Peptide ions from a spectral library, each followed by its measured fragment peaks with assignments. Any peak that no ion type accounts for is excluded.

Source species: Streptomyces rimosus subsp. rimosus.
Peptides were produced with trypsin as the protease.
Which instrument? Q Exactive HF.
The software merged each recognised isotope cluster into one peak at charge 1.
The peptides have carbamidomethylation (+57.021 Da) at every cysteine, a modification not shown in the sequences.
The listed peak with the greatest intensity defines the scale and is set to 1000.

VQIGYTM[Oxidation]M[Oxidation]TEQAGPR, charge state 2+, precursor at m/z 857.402
[136.076,295](immonium Y) [171.113,12](IG internal) [175.119,172](y1) [193.097,14](GY-CO internal) [200.140,38](a2) [211.109,162](b2-NH3)
[214.156,45](QI-CO internal) [221.093,14](GY internal) [228.135,1000](b2) [242.152,22](QI internal) [249.093,15](TM[Oxidation] internal) [272.174,49](y2)
[299.173,15](QIG internal) [304.132,18](GYT-H2O internal) [322.142,49](GYT internal) [329.194,146](y3) [341.221,70](b3) [398.241,34](b4)
[400.231,86](y4) [494.735,22](y9-CH4SO++) [526.734,21](y9++) [528.295,127](y5) [545.258,35](y10-CH4SO++) [568.251,15](y10-H2O++)
[577.252,84](y10++) [649.791,30](y11-H2O++) [657.342,80](y6) [658.792,20](y11++) [678.293,34](y12-H2O++) [734.842,35](y13-H2O++)
[743.852,67](y13++) [758.383,190](y7) [798.872,21](y14-H2O++) [841.420,125](y8-CH4SO) [905.419,145](y8) [988.460,133](y9-CH4SO)
[1052.463,125](y9) [1153.507,196](y10) [1252.568,94](y11-CH4SO) [1316.584,44](y11) [1373.584,183](y12) [1422.670,263](y13-CH4SO)
[1486.686,81](y13)
P(correct): 99%

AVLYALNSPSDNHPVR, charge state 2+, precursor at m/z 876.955
[136.076,373](immonium Y) [143.117,98](a2) [171.113,309](b2) [175.119,617](y1) [197.128,70](PV internal) [207.113,485](YA-CO internal)
[228.135,97](LN internal) [235.108,570](YA internal) [249.160,65](LY-CO internal) [277.156,146](LY internal) [284.198,621](b3) [348.192,212](LYA internal)
[354.216,44](y3-NH3) [371.243,307](y3) [447.263,145](b4) [508.296,48](y4) [518.302,140](b5) [618.308,77](y11++)
[622.346,332](y5) [735.367,52](y13++) [737.382,55](y6) [868.447,131](prec-NH3++) [921.456,931](y8) [990.480,56](y9-H2O)
[1008.496,659](y9) [1105.495,108](y10-NH3) [1122.532,1000](y10) [1218.573,58](y11-NH3) [1235.615,598](y11) [1306.664,450](y12)
[1469.732,253](y13)
P(correct): 99%

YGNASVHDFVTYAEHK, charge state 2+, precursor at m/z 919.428
[129.103,109](y1-H2O) [130.087,54](y1-NH3) [136.076,330](immonium Y) [147.113,109](y1) [221.090,64](b2) [243.108,42](GNA internal)
[249.097,49](EH-H2O internal) [253.094,80](HD internal) [265.119,149](TY internal) [266.162,311](y2-H2O) [267.108,115](EH internal) [284.172,577](y2)
[335.135,265](b3) [378.179,66](a4) [395.205,81](y3-H2O) [406.173,110](b4) [413.214,97](y3) [475.194,91](b5-H2O)
[484.255,155](y4) [493.205,63](b5) [499.232,82](VHDF internal) [574.263,140](b6-H2O) [575.254,61](b6-NH3) [647.317,135](y5)
[673.328,41](y11++) [701.336,120](a7) [711.317,108](b7-H2O) [729.335,221](b7) [748.363,298](y6) [844.362,224](b8)
[847.431,70](y7) [991.426,174](b9) [994.500,235](y8) [1072.484,106](b10-H2O) [1090.503,333](b10) [1109.529,427](y9)
[1173.541,91](b11-H2O) [1191.550,174](b11) [1228.571,130](y10-H2O) [1246.589,1000](y10) [1336.593,88](b12-H2O) [1345.659,161](y11)
[1354.601,86](b12) [1425.642,184](b13) [1432.687,226](y12) [1503.718,109](y13) [1536.664,55](b14-H2O) [1554.692,366](b14)
[1656.773,51](y15-H2O) [1674.781,113](y15) [1691.741,86](b15)
P(correct): 99%

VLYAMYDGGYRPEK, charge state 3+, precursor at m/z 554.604
[129.103,176](y1-H2O) [130.087,135](y1-NH3) [136.076,1000](immonium Y) [147.113,112](y1) [185.165,646](a2) [213.160,235](b2)
[373.209,55](y3) [375.202,55](y6++) [749.398,79](y6) [806.417,653](y7) [903.433,70](y8-H2O) [921.446,627](y8)
[1084.509,711](y9) [1215.550,370](y10) [1286.589,215](y11) [1449.652,84](y12)
P(correct): 99%

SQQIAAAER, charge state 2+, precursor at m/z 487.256
[84.045,108](immonium E-H2O) [86.097,233](immonium L/I) [101.072,445](immonium Q) [102.055,32](immonium E) [112.088,88](immonium R-NH3) [115.087,41](AA-CO internal)
[143.082,31](AA internal) [157.109,42](y1-H2O) [157.134,25](IA-CO internal) [158.093,70](y1-NH3) [175.119,610](y1) [185.129,30](IA internal)
[188.104,64](a2) [198.089,42](b2-H2O) [199.072,141](b2-NH3) [201.087,39](AE internal) [214.119,24](AAA internal) [214.155,74](QI-CO internal)
[216.099,743](b2) [242.150,130](QI internal) [287.136,71](y2-NH3) [304.163,71](y2) [313.187,24](QIA internal) [327.131,141](b3-NH3)
[344.158,253](b3) [358.173,80](y3-NH3) [375.200,179](y3) [429.210,18](y4-NH3) [446.237,339](y4) [457.243,32](b4)
[499.263,19](y5-H2O) [500.252,37](y5-NH3) [517.275,1000](y5) [613.337,21](y6-NH3) [630.359,703](y6) [740.405,302](y7-H2O)
[741.393,183](y7-NH3) [758.417,961](y7) [868.466,86](y8-H2O) [869.450,80](y8-NH3)
P(correct): 99%